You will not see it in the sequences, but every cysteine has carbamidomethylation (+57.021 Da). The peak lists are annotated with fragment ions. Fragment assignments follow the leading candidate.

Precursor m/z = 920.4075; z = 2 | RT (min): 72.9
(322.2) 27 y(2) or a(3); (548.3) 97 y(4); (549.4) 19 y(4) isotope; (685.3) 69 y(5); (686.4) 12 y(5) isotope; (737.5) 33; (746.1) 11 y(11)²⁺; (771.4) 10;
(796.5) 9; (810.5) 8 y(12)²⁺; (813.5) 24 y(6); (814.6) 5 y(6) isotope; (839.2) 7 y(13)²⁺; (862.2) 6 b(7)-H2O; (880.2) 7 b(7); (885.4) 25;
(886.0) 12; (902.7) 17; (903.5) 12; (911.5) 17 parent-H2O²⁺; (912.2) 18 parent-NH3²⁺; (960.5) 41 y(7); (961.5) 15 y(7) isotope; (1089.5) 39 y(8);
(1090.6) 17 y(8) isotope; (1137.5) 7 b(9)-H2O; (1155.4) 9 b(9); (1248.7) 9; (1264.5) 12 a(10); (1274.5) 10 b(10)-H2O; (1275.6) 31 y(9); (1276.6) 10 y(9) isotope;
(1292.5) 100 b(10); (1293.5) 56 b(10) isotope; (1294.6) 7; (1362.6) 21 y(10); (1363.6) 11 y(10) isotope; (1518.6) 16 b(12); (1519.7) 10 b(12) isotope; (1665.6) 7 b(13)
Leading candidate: YGEQSWEFQHPEFR
Chance of being right: 0.99
Close rivals: n/a
Matched intensity: 85%
Protein's organism: Saccharomyces cerevisiae
Measured neutral mass: 1838.800 Da
Residues the ladder does not order: P11-E12

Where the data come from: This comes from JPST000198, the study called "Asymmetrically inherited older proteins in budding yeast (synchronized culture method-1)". The specimen is from Saccharomyces cerevisiae. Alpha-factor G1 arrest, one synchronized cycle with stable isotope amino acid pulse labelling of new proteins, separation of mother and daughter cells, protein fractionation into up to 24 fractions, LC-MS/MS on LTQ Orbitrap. Experimental condition: material: daughter cells; treatment: alpha-factor synchronization; time: one cell cycle after G1 release; fraction: fraction 5. The enzyme used for digestion was trypsin. For these measurements the instrument was LTQ Orbitrap. Low-resolution MS/MS; allow 0.5 m/z on fragment masses.